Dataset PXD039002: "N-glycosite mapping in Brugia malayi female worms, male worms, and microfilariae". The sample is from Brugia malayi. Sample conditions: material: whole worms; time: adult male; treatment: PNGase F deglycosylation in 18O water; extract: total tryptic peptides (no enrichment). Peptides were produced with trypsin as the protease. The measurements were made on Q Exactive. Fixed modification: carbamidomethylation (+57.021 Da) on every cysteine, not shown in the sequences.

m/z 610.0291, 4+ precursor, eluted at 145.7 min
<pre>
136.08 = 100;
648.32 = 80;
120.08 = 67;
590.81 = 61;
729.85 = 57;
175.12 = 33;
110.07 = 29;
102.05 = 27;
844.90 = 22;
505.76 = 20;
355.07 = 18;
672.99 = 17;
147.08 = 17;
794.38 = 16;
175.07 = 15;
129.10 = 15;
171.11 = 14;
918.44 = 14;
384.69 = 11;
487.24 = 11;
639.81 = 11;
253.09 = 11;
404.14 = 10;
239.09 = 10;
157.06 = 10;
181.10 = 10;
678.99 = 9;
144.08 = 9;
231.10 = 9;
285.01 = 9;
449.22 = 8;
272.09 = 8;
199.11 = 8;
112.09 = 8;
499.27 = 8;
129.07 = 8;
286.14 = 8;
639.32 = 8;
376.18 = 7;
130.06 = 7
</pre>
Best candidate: SSDNPTFTEYDGIIEHDANRR
Estimated confidence: 0.99
Formula: C102H153N31O39 | Share of listed intensity explained: 86% | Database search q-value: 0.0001 | Protein's organism: Brugia malayi | Precursor neutral mass: 2436.087 Da
Assignments:
immonium E	102.05
immonium H	110.07
immonium R-NH3	112.09
immonium F	120.08
immonium Y	136.08
a2	147.08
b2-H2O	157.06
int GI	171.11
b2	175.07
y1	175.12
int PT-H2O	181.10
int PT	199.11
int TE	231.10
int HD	253.09
b3-H2O	272.09
int DGI	286.14
y6-NH3++	376.18
y6++	384.69
b4	404.14
y7++	449.22
y4-NH3	499.27
y8++	505.76
y10++	590.81
y11-H2O++	639.32
y11-NH3++	639.81
y11++	648.32
y12++	729.85
y13++	794.38
y14++	844.90
y15++	918.44